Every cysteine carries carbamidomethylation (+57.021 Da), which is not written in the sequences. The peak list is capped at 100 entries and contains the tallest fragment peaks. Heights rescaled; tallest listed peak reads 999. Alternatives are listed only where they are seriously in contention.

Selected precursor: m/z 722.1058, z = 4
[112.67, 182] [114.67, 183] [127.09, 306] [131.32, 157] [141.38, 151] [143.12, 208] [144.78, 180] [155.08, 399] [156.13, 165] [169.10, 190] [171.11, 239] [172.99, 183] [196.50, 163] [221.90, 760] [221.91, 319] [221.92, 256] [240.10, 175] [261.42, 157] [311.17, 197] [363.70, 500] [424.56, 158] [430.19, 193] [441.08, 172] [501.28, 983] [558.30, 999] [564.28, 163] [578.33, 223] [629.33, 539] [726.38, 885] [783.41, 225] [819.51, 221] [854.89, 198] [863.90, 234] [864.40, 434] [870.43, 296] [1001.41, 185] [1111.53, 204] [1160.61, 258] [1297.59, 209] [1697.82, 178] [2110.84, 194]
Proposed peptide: GLTGPIGPP[+15.9949]GPAGAP[+15.9949]GDKGESGP[+15.9949]SGPAGPTGAR (25%)
Measured neutral mass: 2884.394 Da
Annotation: 501.28 -> y5; 558.30 -> y6; 629.33 -> y7; 726.38 -> y8; 363.70 -> y8++; 783.41 -> y9; 870.43 -> y10; 564.28 -> y13++; 863.90 -> y19++; 171.11 -> b2; 854.89 -> y19-H2O++; 311.17 -> b4-H2O; 578.33 -> b7-H2O; 143.12 -> a2; 127.09 -> GP-CO internal; 155.08 -> GP internal; 169.10 -> PA internal; 430.19 -> DKGE internal; 864.40 -> y19++ isotope

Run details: The sample is from Homo sapiens. Digestion protease: trypsin.